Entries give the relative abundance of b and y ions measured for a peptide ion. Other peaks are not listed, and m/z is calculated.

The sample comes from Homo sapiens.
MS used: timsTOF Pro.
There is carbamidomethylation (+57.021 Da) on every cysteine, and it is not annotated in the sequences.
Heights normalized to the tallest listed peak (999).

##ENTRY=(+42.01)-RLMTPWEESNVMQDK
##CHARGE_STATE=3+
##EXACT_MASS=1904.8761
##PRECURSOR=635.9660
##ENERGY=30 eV
m/z  Rel. Int.  Annotation
443.243  394  b3
643.795  731  b10(2+)
732.327  426  y12(2+)
734.350  505  y6
797.847  731  y13(2+)
854.389  999  y14(2+)
1463.647  394  y12
//

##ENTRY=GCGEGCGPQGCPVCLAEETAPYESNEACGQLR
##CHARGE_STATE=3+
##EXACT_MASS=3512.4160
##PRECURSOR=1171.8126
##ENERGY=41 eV
m/z  Rel. Int.  Annotation
288.203  426  y2
404.123  782  b4
461.145  775  b5
474.222  651  y8(2+)
621.176  565  b6
633.314  496  y5
678.197  612  b7
704.351  434  y6
712.317  999  y12(2+)
747.836  875  y13(2+)
775.250  356  b8
798.360  829  y14(2+)
833.393  643  y7
862.881  194  y15(2+)
947.436  465  y8
960.330  387  b10
1034.468  798  y9
1099.478  899  y19(2+)
1120.360  589  b11
1163.511  852  y10
1306.065  627  y23(2+)
1316.482  503  b13
1423.627  70  y12
//

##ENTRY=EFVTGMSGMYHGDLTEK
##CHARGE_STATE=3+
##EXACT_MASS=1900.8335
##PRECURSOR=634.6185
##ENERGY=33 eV
m/z  Rel. Int.  Annotation
400.201  789  y7(2+)
481.733  999  y8(2+)
547.253  978  y9(2+)
662.336  859  y6
684.800  664  y12(2+)
799.394  265  y7
962.458  440  y8
1150.520  426  y10
//

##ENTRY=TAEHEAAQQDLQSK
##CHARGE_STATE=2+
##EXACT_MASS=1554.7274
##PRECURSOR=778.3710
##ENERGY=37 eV
m/z  Rel. Int.  Annotation
362.203  857  y3
439.194  61  b4
475.287  628  y4
568.236  587  b5
590.314  884  y5
639.273  446  b6
710.310  999  b7
718.373  526  y6
838.369  452  b8
917.469  344  y8
966.428  648  b9
988.506  203  y9
1117.548  364  y10
1194.539  331  b11
//

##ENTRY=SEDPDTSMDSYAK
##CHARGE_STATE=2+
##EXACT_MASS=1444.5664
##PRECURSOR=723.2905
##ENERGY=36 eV
m/z  Rel. Int.  Annotation
332.109  346  b3
429.162  411  b4
468.245  653  y4
583.272  764  y5
645.236  444  b6
714.313  431  y6
801.345  548  y7
863.309  333  b8
902.392  588  y8
1017.419  594  y9
1114.472  999  y10
1228.431  477  b11
1229.499  646  y11
//

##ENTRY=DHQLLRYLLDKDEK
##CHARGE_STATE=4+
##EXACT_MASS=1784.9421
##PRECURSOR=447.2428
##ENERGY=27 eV
m/z  Rel. Int.  Annotation
276.155  999  y2
381.152  373  b3
382.214  437  b6(2+)
391.182  358  y3
494.236  805  b4
519.277  422  y4
590.322  472  y9(2+)
607.320  487  b5
634.343  487  b10(2+)
//